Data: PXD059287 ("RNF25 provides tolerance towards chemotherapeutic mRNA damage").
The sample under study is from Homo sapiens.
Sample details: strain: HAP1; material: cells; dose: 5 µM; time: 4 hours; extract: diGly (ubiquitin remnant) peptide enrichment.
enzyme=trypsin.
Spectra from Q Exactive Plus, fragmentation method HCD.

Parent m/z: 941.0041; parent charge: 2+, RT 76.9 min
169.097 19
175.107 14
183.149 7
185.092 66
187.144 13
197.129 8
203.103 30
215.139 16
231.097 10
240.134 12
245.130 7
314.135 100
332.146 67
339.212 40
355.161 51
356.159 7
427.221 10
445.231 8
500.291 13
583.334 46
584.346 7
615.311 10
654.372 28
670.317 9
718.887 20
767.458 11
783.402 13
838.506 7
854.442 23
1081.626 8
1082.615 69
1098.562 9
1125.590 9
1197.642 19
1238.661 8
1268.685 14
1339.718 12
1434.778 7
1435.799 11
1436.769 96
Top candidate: TTELPAADPFALAPFPSK(+8.01)
Reliability: very strong, 99%
Modified residues: a heavy SILAC label on K18 | Formula: C82[13C]6H133N17[15N]2O26 | Mass error: +6.7 ppm | Share of listed intensity explained: 82% | Backbone bonds with an ion: 11 of 17 | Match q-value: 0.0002 | Protein's organism: Homo sapiens | Measured neutral mass: 1879.994 Da
Ions assigned: {"y3+": 339.212, "y5+": 583.334, "y6+": 654.372, "y7+": 767.458, "y10+": 1082.615, "y11+": 1197.642, "y12+": 1268.685, "y13+": 1339.718, "y14+": 1436.769, "y14++": 718.887, "b2+": 203.103, "b3+": 332.146, "b4+": 445.231, "b2-H2O+": 185.092, "b3-H2O+": 314.135, "b4-H2O+": 427.221, "a2+": 175.107, "int. PA": 169.097, "int. TE": 231.097, "int. PAA": 240.134, "int. PF": 245.130, "int. PAAD": 355.161, "int. PFALA": 500.291}